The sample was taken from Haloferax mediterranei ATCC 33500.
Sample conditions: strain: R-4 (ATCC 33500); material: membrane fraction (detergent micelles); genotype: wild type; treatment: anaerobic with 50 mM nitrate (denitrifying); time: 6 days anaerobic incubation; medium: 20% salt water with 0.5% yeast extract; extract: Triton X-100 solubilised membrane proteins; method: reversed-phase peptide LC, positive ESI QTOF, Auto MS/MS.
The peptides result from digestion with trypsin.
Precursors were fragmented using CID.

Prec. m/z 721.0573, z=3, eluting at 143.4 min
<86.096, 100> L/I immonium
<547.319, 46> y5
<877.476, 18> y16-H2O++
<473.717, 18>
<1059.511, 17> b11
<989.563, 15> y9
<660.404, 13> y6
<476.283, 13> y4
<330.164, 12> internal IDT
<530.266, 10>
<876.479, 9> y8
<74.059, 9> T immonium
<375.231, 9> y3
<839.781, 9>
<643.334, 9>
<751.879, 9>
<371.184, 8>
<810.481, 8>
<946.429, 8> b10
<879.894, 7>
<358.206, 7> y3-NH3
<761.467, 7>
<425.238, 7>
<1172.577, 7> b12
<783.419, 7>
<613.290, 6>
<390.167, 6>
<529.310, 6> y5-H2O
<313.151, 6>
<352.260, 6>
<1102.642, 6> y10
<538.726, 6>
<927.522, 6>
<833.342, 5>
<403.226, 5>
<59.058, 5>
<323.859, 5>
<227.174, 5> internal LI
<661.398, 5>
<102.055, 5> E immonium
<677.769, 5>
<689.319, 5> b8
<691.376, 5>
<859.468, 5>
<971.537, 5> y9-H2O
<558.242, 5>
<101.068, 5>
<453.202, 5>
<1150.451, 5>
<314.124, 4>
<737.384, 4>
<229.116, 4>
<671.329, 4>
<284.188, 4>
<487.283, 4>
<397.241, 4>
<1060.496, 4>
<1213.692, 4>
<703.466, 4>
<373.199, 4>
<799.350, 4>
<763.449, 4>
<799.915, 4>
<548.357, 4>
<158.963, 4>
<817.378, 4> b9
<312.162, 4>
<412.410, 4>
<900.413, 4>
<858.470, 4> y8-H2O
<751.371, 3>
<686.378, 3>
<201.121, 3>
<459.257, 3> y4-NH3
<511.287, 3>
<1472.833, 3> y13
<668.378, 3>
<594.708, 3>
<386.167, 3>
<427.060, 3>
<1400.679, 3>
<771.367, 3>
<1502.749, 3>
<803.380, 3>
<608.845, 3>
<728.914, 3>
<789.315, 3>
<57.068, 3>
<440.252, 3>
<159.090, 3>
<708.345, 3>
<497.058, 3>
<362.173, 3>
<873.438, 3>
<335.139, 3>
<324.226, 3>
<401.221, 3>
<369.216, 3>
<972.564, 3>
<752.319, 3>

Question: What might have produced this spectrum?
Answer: AGGGFDAIQELIIDTIATTVR
Probability: 99%
Close rivals: none

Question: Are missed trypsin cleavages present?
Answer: Zero.

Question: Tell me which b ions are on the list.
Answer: b8, b9, b10, b11 and b12.